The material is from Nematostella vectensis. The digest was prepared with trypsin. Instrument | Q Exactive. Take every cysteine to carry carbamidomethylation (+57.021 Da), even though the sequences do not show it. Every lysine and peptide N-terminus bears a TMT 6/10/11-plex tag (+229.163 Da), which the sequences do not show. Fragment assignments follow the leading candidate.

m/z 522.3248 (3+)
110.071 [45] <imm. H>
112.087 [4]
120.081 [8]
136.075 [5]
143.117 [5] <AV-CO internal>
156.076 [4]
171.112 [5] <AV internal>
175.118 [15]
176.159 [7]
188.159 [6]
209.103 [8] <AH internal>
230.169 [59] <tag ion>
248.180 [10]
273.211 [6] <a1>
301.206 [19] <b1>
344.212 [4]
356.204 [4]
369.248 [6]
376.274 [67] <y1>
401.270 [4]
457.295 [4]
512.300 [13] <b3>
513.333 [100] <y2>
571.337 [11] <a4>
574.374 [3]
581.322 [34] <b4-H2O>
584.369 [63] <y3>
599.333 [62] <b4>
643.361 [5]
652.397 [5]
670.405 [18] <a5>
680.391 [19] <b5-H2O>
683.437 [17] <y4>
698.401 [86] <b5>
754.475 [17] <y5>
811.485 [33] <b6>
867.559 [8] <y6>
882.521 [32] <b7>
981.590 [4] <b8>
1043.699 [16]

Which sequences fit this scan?
APNSVLAVAHK
Reliability: 99%
Lower-ranked matches: -

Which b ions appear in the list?
b1, b3, b4, b5, b6, b7 and b8.

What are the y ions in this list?
y1, y2, y3, y4, y5 and y6.

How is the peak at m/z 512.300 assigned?
Peak at m/z 512.300, assigned b3: the first 3 residues (APN), charge 1+.